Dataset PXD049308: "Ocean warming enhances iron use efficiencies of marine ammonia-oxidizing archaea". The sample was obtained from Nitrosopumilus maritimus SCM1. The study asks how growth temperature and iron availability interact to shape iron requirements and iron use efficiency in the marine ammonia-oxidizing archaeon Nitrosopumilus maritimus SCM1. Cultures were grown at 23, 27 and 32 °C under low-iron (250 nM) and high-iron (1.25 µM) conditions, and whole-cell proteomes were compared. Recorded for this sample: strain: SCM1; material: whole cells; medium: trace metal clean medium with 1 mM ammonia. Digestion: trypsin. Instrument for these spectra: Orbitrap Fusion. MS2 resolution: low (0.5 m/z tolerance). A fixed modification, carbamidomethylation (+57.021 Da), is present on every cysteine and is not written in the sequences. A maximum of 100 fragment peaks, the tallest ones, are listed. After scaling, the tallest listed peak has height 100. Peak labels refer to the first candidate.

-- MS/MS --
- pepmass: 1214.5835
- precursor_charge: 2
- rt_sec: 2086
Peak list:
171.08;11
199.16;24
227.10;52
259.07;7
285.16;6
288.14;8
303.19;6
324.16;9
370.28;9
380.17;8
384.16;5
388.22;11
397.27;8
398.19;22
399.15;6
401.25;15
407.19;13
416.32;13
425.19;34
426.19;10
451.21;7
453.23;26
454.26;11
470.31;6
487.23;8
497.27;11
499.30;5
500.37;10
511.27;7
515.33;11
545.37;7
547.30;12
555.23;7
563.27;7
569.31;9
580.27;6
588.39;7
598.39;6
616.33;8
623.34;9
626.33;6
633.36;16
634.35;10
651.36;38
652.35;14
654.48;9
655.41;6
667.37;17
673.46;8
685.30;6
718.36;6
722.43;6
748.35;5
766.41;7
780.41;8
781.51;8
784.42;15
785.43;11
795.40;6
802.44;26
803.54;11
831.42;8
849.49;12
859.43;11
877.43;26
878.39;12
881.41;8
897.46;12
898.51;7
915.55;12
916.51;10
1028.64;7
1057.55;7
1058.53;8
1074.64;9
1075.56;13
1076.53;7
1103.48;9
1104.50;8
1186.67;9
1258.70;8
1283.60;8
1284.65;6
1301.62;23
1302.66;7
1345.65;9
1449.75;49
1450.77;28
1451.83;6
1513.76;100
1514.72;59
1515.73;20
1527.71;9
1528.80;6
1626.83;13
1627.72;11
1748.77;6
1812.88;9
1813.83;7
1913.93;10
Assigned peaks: y3 = 451.21, y4 = 580.27, y5 = 667.37, y6 = 780.41, y7 = 881.41, y8 = 1028.64, y10 = 1258.70, y11 = 1345.65, y13 = 1513.76, y14 = 1626.83, y16 = 1812.88, y17 = 1913.93, b4 = 303.19, b5 = 416.32, b6 = 515.33, b7 = 616.33, b8 = 673.46, b9 = 802.44, b10 = 915.55, y4-NH3 = 563.27, b3-NH3 = 199.16, b4-H2O = 285.16, b5-H2O = 398.19, b6-H2O = 497.27, b7-H2O = 598.39, b9-H2O = 784.42, b10-H2O = 897.46, a5 = 388.22, a7 = 588.39, b5-H2O M+1 = 399.15, b9 M+1 = 803.54, b10-H2O M+1 = 898.51, y13 M+1 = 1514.72, y14 M+1 = 1627.72, y16 M+1 = 1813.83
Possible peptides: {"GASSIVTGEIPASETFTLSEEM(ox)R": "99%"}
PTMs: oxidation on M22
Elemental formula: C102H166N26O40S
Calculated mass: 2427.1475 Da
Bonds covered: 15 of 22
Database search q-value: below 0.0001
Protein match: Elongation factor 2 (fusA, A9A4F5)
Species: Nitrosopumilus maritimus
Neutral mass: 2427.152 Da
Residues the ladder does not order: G1-S4, P11-A12, E14-T15, E21-R23